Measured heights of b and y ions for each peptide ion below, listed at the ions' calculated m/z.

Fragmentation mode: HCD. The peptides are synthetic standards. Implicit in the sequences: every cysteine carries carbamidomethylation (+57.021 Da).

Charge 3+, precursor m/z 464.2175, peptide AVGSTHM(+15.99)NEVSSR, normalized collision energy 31
171.113 26 (b2)
175.119 6 (y1)
228.134 1 (b3)
262.151 3 (y2)
349.183 20 (y3)
448.251 19 (y4)
488.219 28 (y8++)
538.743 11 (y9++)
565.251 4 (b11++)
577.294 6 (y5)
582.259 9 (y10++)
610.770 100 (y11++)
660.304 10 (y12++)
691.337 21 (y6)
838.372 18 (y7)
975.431 4 (y8)

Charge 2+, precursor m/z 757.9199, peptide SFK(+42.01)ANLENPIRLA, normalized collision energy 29
235.108 5 (b2)
359.240 27 (y3)
405.213 69 (b3)
476.250 16 (b4)
569.377 67 (y5)
590.293 4 (b5)
640.870 11 (y11++)
656.854 3 (b11++)
683.420 44 (y6)
703.377 18 (b6)
812.462 62 (y7)
925.547 24 (y8)
1039.589 60 (y9)
1110.627 100 (y10)
1280.732 16 (y11)

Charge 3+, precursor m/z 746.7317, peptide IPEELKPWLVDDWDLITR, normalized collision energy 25
175.119 7 (y1)
211.144 20 (b2)
276.167 13 (y2)
340.187 7 (b3)
389.251 13 (y3)
469.229 20 (b4)
497.274 27 (b8++)
502.335 27 (y4)
553.816 33 (b9++)
566.785 7 (y9++)
582.313 13 (b5)
603.350 40 (b10++)
617.362 40 (y5)
660.864 33 (b11++)
710.408 13 (b6)
718.377 33 (b12++)
764.893 13 (y12++)
803.441 33 (y6)
811.417 7 (b13++)
828.941 13 (y13++)
868.930 20 (b14++)
885.483 13 (y14++)
918.468 40 (y7)
950.004 27 (y15++)
993.540 7 (b8)
1014.525 80 (y16++)
1033.495 100 (y8)
1063.052 80 (y17++)
1106.625 13 (b9)
1132.563 40 (y9)
1245.647 7 (y10)
1528.779 13 (y12)

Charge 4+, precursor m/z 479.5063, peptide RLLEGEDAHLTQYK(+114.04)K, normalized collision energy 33
147.113 20 (y1)
270.192 69 (b2)
383.277 100 (b3)
389.251 20 (y2)
511.257 19 (b9++)
512.319 32 (b4)
516.285 10 (y7++)
549.278 2 (y13+++)
551.804 6 (y8++)
552.314 22 (y3)
567.799 8 (b10++)
569.341 28 (b5)
609.317 27 (y9++)
618.323 9 (b11++)
673.839 29 (y10++)
680.373 7 (y4)
682.352 9 (b12++)
698.383 7 (b6)
702.349 28 (y11++)
763.884 6 (b13++)
766.871 4 (y12++)
781.420 18 (y5)
813.410 22 (b7)
884.447 17 (b8)
894.504 15 (y6)
1021.506 2 (b9)
1031.563 4 (y7)

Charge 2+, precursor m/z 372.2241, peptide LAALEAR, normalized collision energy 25
175.119 4 (y1)
185.128 37 (b2)
244.645 2 (y4++)
246.156 10 (y2)
256.166 8 (b3)
280.164 2 (y5++)
375.199 15 (y3)
488.283 20 (y4)
559.320 100 (y5)
630.357 47 (y6)

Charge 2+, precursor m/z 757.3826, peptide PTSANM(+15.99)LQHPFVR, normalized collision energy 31
175.119 24 (y1)
199.108 10 (b2)
274.187 4 (y2)
286.140 10 (b3)
471.220 5 (b5)
518.309 100 (y4)
579.298 4 (y9++)
614.816 6 (y10++)
655.367 61 (y5)
658.332 21 (y11++)
708.856 13 (y12++)
783.426 39 (y6)
896.510 27 (y7)
996.457 13 (b9)
1043.546 9 (y8)
1157.588 18 (y9)
1228.625 5 (y10)
1315.658 5 (y11)

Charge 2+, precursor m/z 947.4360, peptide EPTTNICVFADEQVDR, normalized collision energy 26
175.119 12 (y1)
290.146 7 (y2)
389.214 7 (y3)
429.198 3 (b4)
517.273 5 (y4)
543.241 7 (b5)
646.315 17 (y5)
656.325 11 (b6)
761.342 19 (y6)
816.356 5 (b7)
832.380 36 (y7)
882.915 8 (y15++)
979.448 83 (y8)
1062.492 3 (b9)
1078.516 36 (y9)
1238.547 100 (y10)
1248.557 8 (b11)
1351.631 30 (y11)
1465.674 24 (y12)
1566.722 6 (y13)

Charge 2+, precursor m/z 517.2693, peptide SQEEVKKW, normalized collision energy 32
205.097 45 (y1)
216.098 100 (b2)
333.192 52 (y2)
345.140 17 (b3)
461.287 33 (y3)
474.183 18 (b4)
560.355 21 (y4)
689.398 28 (y5)
818.441 88 (y6)
829.441 13 (b7)

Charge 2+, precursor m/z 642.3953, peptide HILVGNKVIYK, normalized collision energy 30
147.113 15 (y1)
251.150 84 (b2)
310.176 30 (y2)
364.234 18 (b3)
423.260 9 (y3)
431.269 3 (b8++)
463.303 11 (b4)
487.811 9 (b9++)
522.329 2 (y4)
573.866 9 (y10++)
634.367 4 (b6)
762.462 8 (b7)
821.488 19 (y7)
861.531 8 (b8)
920.556 25 (y8)
974.615 14 (b9)
1033.641 100 (y9)
1137.678 3 (b10)
1146.724 16 (y10)

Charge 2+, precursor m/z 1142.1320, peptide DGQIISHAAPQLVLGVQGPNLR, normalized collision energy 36
173.056 2 (b2)
175.119 6 (y1)
301.114 66 (b3)
414.198 24 (b4)
499.299 6 (y4)
527.282 4 (b5)
556.320 8 (y5)
614.314 3 (b6)
684.379 6 (y6)
751.373 11 (b7)
822.410 23 (b8)
835.478 2 (y16++)
840.469 17 (y8)
893.448 13 (b9)
953.553 14 (y9)
1052.621 10 (y10)
1118.559 2 (b11)
1165.705 7 (y11)
1293.764 5 (y12)
1390.817 100 (y13)
1443.795 2 (b14)
1461.854 44 (y14)
1532.891 32 (y15)
1669.950 10 (y16)
1756.982 15 (y17)
1870.066 2 (y18)